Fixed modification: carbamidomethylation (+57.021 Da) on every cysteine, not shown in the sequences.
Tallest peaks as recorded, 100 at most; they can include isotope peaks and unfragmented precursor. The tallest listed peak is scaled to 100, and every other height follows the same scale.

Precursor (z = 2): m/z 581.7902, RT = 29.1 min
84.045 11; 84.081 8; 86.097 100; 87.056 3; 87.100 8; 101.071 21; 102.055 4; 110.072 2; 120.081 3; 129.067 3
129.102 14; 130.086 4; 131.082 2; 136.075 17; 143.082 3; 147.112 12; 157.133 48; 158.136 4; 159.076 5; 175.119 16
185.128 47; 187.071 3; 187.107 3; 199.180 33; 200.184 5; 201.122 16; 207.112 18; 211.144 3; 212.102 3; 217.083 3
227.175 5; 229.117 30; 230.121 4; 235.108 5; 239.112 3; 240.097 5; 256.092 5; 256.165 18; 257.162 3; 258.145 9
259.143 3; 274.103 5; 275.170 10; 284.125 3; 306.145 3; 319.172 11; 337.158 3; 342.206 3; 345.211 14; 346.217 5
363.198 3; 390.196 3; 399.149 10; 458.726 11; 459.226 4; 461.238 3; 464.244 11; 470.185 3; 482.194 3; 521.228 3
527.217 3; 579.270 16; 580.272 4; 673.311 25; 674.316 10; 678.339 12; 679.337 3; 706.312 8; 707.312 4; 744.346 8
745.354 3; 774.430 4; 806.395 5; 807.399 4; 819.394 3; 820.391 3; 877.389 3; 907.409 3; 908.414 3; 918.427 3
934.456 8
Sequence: ALAYAPDADQK [99%]
Calculated mass: 1161.5666 Da; Explained intensity: 58%; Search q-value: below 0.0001; From protein: Uncharacterized protein (PANT1444_LOCUS6534, A0A7S0EF01); Protein positions: 924-934; Species: Phaeocystis antarctica; Order not shown by the fragments: A1-L2, P6-D7
Matched peaks:
m/z 84.045: imm Q-17
m/z 84.081: imm K-17
m/z 86.097: imm L/I
m/z 87.100: imm L/I+i
m/z 101.071: imm Q
m/z 129.102: y1-18
m/z 130.086: y1-17
m/z 136.075: imm Y
m/z 147.112: y1
m/z 157.133: a2
m/z 158.136: a2+i
m/z 159.076: internal DA-28
m/z 185.128: b2
m/z 187.071: internal DA
m/z 207.112: internal AY-28
m/z 235.108: internal AY
m/z 256.165: b3
m/z 258.145: y2-17
m/z 275.170: y2
m/z 284.125: internal APD
m/z 306.145: internal AYA
m/z 337.158: y6^2
m/z 390.196: y3
m/z 399.149: internal PDAD
m/z 461.238: y4
m/z 673.311: y6
m/z 674.316: y6+i
m/z 744.346: y7
m/z 745.354: y7+i
m/z 907.409: y8
m/z 908.414: y8+i

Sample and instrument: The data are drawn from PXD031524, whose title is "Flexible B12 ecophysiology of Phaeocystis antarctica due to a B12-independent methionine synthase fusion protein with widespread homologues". The sample originates from Phaeocystis antarctica. The study examines how the Antarctic haptophyte Phaeocystis antarctica responds to a matrix of iron and vitamin B12 conditions, testing whether it requires B12. Cultures were analysed by label-free shotgun proteomics with proteogenomics, which detected a B12-independent methionine synthase fusion protein (MetE-fusion). Peptides were generated by digestion with trypsin. For these measurements the instrument was Q Exactive.